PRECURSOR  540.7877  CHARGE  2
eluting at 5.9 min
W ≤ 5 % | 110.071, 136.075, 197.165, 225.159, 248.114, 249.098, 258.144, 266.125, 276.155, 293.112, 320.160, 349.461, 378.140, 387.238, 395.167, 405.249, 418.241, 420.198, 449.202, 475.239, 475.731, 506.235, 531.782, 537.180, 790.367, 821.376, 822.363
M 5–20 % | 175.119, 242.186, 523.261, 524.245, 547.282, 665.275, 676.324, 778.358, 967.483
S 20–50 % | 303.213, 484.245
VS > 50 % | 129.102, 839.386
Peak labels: 136.075 (immonium Y), 175.119 (y1), 225.159 (b2-NH3), 242.186 (b2), 293.112 (int(YE)), 303.213 (y2), 387.238 (b3-H2O), 405.249 (b3), 418.241 (y3), 420.198 (y6++), 475.239 (y7-H2O++), 475.731 (y7-NH3++), 484.245 (y7++), 531.782 (precursor-H2O++), 537.180 (int(YEED)), 547.282 (y4), 676.324 (y5), 778.358 (b6), 821.376 (y6-H2O), 822.363 (y6-NH3), 839.386 (y6), 967.483 (y7)
Potential peptides:
- IKYEEDKR - 0.99
Modifications: none | Calculated mass: 1079.5611 Da | Intensity explained: 64% | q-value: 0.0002 | Source protein: Nexilin (NEXN, Q0ZGT2) | Residues: 202-209 | Organism: Homo sapiens | Observed mass: 1079.561 Da | Residues whose order the peaks leave open: none

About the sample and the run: Origin (species): Homo sapiens. Proteolytic enzyme: trypsin. Peptides were fragmented with HCD and the spectra were recorded on Q Exactive.